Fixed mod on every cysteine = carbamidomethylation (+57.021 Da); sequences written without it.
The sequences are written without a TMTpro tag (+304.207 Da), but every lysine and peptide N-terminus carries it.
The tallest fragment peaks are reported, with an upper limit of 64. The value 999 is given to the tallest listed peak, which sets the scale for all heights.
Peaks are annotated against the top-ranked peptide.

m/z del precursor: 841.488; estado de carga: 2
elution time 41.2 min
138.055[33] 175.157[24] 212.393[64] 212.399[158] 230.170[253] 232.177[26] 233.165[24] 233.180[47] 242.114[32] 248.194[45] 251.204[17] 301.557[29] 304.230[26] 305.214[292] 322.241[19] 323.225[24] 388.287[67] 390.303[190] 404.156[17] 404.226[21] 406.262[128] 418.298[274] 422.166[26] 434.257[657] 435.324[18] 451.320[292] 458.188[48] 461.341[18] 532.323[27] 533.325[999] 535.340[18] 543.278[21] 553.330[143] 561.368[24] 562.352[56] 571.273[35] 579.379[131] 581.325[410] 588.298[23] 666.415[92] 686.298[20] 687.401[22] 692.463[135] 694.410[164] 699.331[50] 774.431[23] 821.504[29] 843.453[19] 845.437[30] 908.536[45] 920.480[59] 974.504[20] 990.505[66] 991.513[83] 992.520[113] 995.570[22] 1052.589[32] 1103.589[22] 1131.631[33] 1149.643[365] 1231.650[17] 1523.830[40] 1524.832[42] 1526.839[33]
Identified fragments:
  451.320 y1
  579.379 y2
  692.463 y3
  821.504 y4
  908.536 y5
  995.570 y6
  1052.589 y7
  1149.643 y8
  418.298 b1
  533.325 b2
  687.401 b4
  774.431 b5
  990.505 b7
  1103.589 b8
  1231.650 b9
  561.368 y2-H2O
  562.352 y2-NH3
  1131.631 y8-H2O
  843.453 b6-H2O
  390.303 a1
  242.114 PGS internal
  458.188 PGSSE internal
  571.273 PGSSEL internal
  305.214 tag ion
Top hit: LDPGSSELQK
How sure: high
Theoretical neutral mass: 1680.9543 Da; Explained intensity: 51%

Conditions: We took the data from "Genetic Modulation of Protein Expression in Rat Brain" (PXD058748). The sample under study is from Rattus norvegicus. The sample: material: whole brain. The digesting enzyme was trypsin. Acquired on Orbitrap Fusion with HCD.